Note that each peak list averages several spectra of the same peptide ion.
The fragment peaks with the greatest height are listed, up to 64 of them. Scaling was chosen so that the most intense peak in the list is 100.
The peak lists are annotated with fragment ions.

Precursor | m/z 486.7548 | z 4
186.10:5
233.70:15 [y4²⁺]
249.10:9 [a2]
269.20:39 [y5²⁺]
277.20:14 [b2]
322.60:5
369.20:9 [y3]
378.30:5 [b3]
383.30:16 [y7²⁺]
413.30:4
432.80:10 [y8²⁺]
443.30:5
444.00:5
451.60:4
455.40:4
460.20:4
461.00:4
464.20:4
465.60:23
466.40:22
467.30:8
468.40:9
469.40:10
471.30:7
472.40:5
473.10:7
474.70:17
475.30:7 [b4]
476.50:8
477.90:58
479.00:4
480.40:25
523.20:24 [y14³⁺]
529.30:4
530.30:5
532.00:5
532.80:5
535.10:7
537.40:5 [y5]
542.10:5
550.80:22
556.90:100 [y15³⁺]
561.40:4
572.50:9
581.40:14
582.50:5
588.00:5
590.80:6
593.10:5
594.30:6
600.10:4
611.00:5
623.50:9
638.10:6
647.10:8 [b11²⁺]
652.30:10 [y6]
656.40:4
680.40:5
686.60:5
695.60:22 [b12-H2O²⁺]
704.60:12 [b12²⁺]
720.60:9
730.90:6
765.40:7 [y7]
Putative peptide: FETPKYNVTVIDAPGHR - high, 99%
Formula: C88H134N24O26 | Intensity explained: 44%

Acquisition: Taxon: Schizosaccharomyces pombe. Fragmentation was done with CID. MS2 resolution: low (0.5 m/z tolerance).